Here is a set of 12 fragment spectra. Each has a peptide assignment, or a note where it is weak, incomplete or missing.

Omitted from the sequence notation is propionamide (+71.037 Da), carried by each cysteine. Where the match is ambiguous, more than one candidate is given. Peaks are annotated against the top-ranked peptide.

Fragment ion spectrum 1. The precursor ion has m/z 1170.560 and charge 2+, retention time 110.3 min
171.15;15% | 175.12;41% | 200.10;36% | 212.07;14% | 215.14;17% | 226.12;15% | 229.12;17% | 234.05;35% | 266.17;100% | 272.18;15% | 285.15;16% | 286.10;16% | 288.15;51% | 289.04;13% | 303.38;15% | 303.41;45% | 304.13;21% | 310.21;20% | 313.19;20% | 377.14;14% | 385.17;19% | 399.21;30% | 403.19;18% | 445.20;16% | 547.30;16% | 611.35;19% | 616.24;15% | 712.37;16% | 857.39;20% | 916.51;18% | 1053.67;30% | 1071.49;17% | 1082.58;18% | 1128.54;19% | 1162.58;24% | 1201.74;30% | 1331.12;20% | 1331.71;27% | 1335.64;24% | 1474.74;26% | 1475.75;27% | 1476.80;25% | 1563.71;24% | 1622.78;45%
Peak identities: none made
Interpretation: no confident match

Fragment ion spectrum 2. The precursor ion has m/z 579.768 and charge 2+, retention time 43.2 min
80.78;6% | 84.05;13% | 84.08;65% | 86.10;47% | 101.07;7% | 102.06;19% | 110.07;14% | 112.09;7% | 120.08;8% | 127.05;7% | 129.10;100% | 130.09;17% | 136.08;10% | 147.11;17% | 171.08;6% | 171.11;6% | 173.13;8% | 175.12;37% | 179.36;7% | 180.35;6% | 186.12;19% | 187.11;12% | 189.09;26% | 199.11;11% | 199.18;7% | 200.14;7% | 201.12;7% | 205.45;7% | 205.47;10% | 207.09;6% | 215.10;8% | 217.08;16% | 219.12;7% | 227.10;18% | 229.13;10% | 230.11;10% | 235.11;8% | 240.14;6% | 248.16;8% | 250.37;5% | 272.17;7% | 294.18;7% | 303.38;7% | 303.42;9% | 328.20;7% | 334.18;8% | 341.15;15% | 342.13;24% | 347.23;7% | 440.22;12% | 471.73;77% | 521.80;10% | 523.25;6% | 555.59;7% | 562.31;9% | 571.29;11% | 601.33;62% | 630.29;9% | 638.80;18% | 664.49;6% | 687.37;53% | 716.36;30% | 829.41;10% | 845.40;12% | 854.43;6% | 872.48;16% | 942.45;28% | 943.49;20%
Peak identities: 175.12 (y1 +R) | 601.33 (y5) | 716.36 (y6 +D) | 845.40 (y7 +E) | 942.45 (y8 +P) | 471.73 (y8++) | 217.08 (b2 +SE) | 189.09 (a2) | 342.13 (internal PED) | 84.05 (Imm-E-H2O) | 102.06 (Imm-E) | 112.09 (Imm-R-NH3)
Interpretation: SEPEDPVTER - highly likely, 85%

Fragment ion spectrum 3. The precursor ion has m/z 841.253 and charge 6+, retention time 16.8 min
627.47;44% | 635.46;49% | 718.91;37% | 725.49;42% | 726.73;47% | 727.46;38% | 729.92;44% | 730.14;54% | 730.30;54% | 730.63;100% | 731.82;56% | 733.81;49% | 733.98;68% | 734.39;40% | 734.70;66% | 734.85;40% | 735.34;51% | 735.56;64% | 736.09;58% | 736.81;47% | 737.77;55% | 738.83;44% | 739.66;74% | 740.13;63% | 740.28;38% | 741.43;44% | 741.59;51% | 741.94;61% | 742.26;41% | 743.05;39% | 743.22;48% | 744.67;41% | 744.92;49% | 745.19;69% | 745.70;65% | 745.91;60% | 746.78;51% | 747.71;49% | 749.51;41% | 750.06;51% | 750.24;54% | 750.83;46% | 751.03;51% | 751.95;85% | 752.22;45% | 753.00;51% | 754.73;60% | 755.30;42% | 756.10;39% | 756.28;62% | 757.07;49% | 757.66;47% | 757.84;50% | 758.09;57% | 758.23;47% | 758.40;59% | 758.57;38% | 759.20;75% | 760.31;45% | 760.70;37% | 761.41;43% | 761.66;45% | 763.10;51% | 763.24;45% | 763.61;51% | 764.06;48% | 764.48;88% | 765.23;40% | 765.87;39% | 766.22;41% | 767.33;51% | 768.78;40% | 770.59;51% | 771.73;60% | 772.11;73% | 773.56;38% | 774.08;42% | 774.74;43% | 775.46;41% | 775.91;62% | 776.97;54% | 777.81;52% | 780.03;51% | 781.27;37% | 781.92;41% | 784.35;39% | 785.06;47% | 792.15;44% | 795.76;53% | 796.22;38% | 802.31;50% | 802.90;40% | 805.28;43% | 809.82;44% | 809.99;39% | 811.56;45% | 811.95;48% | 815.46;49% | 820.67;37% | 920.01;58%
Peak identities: none made
Interpretation: unidentified

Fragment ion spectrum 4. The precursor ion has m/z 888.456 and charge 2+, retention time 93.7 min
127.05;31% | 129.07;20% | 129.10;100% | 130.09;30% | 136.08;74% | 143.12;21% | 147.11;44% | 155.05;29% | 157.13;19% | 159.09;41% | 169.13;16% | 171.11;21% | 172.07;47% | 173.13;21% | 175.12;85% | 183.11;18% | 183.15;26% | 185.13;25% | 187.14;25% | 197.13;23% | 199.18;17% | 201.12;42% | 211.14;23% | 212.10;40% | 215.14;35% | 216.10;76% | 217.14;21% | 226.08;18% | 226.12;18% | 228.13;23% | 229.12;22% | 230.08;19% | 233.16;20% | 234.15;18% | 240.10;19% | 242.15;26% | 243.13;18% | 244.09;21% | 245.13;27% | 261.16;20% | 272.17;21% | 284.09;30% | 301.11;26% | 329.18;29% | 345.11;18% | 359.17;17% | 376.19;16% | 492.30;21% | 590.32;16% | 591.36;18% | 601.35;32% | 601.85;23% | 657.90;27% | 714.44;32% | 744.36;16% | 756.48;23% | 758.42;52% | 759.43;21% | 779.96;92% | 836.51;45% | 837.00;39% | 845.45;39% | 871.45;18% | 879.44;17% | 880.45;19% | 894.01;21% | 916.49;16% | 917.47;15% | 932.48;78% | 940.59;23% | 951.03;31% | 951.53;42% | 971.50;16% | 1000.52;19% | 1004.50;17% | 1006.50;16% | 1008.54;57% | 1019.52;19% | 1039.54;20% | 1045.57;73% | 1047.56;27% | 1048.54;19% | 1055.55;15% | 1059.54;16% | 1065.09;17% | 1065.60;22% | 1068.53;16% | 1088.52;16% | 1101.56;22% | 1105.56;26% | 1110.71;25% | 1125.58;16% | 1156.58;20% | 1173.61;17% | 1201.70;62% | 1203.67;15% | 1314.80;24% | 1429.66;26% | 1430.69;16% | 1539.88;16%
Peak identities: none made
Interpretation: unassigned

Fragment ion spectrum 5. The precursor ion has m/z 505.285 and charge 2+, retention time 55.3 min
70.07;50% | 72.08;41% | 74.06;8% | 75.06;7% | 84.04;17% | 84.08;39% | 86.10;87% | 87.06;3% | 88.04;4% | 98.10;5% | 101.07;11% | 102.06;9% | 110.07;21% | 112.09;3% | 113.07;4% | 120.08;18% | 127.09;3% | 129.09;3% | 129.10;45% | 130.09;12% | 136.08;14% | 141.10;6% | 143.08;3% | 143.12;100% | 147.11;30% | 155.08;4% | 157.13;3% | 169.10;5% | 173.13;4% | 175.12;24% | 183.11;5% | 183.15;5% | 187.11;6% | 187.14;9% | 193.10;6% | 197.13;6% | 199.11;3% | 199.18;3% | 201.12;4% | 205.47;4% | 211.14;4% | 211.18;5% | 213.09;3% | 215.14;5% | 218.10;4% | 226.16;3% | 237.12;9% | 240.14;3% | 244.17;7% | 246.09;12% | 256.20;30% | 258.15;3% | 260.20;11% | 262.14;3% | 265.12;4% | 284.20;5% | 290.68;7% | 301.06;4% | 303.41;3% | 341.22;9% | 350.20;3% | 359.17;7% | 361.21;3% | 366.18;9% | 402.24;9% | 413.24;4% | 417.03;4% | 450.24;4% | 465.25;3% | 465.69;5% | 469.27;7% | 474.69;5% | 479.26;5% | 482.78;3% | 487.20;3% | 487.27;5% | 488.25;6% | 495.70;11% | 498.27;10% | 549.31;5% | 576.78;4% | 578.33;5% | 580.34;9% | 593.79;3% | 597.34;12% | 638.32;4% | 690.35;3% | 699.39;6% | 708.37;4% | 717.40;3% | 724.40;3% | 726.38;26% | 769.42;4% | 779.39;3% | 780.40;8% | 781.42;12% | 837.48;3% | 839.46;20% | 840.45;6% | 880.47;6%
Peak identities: none made
Interpretation: none found

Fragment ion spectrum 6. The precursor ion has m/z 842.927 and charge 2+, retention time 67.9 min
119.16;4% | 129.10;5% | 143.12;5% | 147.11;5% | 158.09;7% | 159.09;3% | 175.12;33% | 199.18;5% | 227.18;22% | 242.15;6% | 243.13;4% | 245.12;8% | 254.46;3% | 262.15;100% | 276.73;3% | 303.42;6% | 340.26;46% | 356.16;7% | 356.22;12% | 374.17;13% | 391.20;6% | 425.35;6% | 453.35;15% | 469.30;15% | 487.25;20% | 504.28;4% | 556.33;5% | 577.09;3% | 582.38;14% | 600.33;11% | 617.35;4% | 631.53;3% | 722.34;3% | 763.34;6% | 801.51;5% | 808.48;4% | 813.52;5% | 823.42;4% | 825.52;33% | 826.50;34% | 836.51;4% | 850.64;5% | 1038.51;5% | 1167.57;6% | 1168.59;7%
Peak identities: none made
Interpretation: no reliable match

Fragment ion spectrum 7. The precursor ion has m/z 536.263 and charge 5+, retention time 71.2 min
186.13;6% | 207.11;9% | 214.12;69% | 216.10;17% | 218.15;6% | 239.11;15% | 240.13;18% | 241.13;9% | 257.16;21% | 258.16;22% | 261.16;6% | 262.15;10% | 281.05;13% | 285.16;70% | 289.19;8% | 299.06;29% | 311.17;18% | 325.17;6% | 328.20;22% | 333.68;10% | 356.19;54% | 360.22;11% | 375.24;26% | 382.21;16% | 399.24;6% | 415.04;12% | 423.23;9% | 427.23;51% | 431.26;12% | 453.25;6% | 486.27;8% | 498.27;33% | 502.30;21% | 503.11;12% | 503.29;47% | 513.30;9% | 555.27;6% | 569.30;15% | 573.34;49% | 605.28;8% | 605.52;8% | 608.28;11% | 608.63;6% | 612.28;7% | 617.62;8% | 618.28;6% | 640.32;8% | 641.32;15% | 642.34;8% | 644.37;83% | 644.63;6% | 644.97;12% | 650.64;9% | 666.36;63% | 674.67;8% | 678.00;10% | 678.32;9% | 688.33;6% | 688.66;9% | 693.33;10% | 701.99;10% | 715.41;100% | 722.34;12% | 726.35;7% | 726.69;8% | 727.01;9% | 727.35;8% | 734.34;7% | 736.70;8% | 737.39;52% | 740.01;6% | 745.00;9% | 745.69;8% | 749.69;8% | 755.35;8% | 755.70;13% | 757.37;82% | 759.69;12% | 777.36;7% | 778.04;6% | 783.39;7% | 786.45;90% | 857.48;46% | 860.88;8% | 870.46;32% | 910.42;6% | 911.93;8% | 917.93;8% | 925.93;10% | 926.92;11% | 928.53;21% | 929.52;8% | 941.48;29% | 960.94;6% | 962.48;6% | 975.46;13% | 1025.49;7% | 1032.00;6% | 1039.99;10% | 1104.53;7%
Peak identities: none made
Interpretation: no confident match

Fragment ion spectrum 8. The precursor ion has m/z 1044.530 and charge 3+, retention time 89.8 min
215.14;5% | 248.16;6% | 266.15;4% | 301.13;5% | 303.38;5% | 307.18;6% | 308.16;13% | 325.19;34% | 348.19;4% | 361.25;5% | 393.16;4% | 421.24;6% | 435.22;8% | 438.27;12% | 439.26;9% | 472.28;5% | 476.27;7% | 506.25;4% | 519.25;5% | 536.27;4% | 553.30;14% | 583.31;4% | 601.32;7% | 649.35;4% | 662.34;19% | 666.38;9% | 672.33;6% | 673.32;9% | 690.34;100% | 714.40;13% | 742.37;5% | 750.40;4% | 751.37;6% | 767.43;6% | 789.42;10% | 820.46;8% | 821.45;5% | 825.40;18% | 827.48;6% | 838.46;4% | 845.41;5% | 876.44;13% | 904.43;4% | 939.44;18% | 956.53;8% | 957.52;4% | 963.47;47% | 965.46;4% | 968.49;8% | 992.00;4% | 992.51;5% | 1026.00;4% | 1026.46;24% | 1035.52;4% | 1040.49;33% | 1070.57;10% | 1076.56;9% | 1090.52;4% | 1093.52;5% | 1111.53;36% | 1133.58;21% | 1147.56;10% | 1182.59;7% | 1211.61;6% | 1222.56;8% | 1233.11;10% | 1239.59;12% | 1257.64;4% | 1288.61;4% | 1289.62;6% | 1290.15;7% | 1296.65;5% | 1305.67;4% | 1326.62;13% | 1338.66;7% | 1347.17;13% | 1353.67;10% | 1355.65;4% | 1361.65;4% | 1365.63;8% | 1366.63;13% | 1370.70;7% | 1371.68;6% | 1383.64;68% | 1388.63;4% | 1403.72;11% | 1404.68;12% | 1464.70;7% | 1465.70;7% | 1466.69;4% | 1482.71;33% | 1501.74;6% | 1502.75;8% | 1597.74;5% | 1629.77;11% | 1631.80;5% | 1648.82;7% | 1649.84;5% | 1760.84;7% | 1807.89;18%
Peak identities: none made
Interpretation: unidentified

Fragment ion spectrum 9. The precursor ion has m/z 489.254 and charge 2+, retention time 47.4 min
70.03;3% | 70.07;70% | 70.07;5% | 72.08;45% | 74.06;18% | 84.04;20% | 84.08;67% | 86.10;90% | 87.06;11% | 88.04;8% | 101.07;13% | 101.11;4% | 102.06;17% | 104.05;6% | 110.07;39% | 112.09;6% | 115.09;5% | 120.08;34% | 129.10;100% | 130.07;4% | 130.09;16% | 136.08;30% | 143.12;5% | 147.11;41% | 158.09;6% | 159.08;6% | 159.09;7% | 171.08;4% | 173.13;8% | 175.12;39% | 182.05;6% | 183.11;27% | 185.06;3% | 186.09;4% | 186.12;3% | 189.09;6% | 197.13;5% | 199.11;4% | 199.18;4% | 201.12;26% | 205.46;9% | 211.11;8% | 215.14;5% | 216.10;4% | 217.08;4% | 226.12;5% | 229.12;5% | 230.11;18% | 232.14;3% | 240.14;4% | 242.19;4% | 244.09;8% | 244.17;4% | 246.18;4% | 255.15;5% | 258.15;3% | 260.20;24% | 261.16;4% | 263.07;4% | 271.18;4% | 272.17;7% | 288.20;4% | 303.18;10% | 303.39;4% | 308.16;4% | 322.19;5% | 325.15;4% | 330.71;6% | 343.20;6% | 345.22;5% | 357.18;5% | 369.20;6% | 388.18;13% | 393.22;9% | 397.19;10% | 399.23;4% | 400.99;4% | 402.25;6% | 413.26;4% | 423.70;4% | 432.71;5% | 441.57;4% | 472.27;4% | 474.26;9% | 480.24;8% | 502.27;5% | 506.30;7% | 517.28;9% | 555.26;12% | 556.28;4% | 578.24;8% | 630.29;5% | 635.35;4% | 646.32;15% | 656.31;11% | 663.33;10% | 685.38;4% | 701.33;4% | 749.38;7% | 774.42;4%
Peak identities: 147.11 (y1 +K) | 246.18 (y2 +V) | 393.22 (y3 +M(+15.99)) | 506.30 (y4 +I) | 635.35 (y5 +E) | 749.38 (y6 +N) | 229.12 (b2 +EV) | 129.10 (y1-H2O) | 130.09 (y1-NH3) | 211.11 (b2-H2O) | 325.15 (b3-H2O) | 102.06 (a1) | 201.12 (a2) | 480.24 (prec-H2O++) | 72.08 (Imm-V) | 84.04 (Imm-E-H2O) | 84.08 (Imm-K-NH3) | 86.10 (Imm-L/I) | 87.06 (Imm-N) | 101.11 (Imm-K) | 104.05 (Imm-M)
Interpretation: EVNEIM(+15.99)VK - highly likely, 90%

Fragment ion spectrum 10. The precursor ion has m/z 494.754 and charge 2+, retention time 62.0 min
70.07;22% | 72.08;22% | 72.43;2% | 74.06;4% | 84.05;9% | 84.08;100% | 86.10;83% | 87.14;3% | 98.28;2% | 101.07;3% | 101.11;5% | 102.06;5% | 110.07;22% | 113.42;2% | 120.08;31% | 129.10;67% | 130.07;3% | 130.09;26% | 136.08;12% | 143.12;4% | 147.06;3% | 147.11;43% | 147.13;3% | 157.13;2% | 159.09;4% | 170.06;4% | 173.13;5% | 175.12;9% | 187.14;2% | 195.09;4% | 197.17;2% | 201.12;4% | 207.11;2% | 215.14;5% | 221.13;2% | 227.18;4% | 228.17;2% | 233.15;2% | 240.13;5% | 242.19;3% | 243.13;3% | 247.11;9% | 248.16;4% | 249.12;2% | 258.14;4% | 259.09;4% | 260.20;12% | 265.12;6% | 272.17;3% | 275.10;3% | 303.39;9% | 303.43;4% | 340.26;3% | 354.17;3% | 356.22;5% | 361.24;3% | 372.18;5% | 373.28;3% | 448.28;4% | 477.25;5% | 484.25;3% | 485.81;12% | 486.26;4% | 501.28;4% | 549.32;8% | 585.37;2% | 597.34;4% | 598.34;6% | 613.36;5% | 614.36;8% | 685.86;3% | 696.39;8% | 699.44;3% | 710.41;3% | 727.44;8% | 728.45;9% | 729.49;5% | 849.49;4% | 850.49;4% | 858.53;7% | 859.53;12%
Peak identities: 147.11 (y1 +K) | 248.16 (y2 +T) | 361.24 (y3 +L) | 448.28 (y4 +S) | 549.32 (y5 +T) | 696.39 (y6 +F) | 129.10 (y1-H2O) | 130.09 (y1-NH3) | 275.10 (b2-H2O) | 102.06 (a1) | 265.12 (a2) | 74.06 (Imm-T) | 84.05 (Imm-E-H2O) | 84.08 (Imm-K-NH3) | 86.10 (Imm-L/I) | 101.11 (Imm-K) | 120.08 (Imm-F) | 136.08 (Imm-Y)
Interpretation: EYFTSLTK - highly likely, 90%

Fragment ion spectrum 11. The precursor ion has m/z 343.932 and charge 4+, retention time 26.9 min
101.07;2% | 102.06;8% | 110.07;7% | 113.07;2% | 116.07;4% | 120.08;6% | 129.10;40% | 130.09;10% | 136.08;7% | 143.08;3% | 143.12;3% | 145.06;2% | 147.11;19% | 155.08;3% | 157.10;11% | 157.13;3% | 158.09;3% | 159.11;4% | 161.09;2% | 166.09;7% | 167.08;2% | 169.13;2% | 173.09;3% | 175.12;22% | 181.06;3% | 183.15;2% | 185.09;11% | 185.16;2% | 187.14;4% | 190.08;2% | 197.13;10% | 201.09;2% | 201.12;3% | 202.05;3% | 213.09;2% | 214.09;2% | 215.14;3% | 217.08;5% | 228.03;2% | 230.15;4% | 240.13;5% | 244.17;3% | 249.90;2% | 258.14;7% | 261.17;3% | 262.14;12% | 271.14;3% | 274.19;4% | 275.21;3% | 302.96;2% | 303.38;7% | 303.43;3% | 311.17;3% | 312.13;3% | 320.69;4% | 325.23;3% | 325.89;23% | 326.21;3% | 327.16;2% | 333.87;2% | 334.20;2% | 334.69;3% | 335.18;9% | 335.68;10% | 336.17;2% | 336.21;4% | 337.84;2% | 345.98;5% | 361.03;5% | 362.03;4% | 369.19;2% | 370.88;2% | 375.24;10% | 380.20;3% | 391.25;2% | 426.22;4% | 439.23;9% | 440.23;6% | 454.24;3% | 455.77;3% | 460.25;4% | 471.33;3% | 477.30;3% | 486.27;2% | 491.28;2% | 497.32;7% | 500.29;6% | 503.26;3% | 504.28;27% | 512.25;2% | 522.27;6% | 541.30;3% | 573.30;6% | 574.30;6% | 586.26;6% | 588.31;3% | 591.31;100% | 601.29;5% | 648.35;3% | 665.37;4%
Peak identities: none made
Interpretation: no peptide assigned

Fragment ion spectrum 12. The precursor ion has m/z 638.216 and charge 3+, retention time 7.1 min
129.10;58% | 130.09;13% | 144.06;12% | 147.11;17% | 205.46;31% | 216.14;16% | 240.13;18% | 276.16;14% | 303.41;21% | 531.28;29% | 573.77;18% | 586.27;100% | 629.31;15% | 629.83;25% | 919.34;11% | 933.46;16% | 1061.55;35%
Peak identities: none made
Interpretation: none found

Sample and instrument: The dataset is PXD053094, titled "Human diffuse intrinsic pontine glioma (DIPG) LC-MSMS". Organism: Homo sapiens. The study examines how H3.3K27M oncohistones drive CREB5/ID1 expression to sustain stem-like states in diffuse intrinsic pontine glioma cells, and how CREB5 cooperates with BRG1. Flag-tag immunoprecipitation coupled with mass spectrometry was used to identify interaction partners of a Flag-tagged bait, compared with an empty-vector control. Sample conditions: material: anti-Flag immunoprecipitate from whole-cell lysate; extract: Flag affinity pull-down, SDS-PAGE gel bands. Protease: trypsin. Note that the data were acquired on Q Exactive HF with HCD fragmentation.